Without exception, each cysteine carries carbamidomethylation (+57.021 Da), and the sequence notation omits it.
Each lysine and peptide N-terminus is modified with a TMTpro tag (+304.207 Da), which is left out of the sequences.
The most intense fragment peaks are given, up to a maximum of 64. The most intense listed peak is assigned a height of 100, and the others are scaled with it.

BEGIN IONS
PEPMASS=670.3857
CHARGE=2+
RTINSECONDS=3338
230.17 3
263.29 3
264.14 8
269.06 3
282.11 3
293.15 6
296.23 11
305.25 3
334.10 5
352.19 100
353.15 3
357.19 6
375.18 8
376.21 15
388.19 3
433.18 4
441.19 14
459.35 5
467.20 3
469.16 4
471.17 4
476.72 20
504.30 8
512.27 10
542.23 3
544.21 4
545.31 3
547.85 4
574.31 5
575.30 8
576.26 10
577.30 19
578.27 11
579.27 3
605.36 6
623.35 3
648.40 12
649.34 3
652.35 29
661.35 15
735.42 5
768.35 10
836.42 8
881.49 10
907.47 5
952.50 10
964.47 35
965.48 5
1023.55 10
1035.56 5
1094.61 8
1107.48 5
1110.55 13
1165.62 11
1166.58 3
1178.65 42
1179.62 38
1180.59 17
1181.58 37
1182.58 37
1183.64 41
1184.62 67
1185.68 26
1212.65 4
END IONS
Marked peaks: 230.17 (y5(2+)), 376.21 (b1), 388.19 (y4), 433.18 (b2), 441.19 (y5-18), 459.35 (y5), 504.30 (b3), 577.30 (a4), 605.36 (b4), 661.35 (parent-18(2+)), 735.42 (y7), 768.35 (b5), 836.42 (y8), 881.49 (b6), 907.47 (y9), 952.50 (b7), 964.47 (y10), 965.48 (y10 isotope), 1023.55 (b8), 1094.61 (b9), 1165.62 (b10), 1166.58 (b10 isotope)
Putative peptide: AGATYIAAAAR, probability 99%
Explained intensity: 25%
Bond coverage: 10 of 10
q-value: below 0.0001
Source protein: Putative secreted protein (KY5_0310c, A0A291Q1F6)
Protein positions: 457-467
Neutral mass: 1338.757 Da

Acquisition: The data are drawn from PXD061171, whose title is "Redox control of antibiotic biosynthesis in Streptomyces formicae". Sample origin: Streptomyces formicae. Sample details: material: whole-cell biomass; medium: SFM agar; time: 5 days growth. Proteolysis was carried out with trypsin. Tandem mass spectra were obtained on Orbitrap Eclipse by means of CID fragmentation. Fragments were measured at unit resolution, so match them within 0.5 m/z.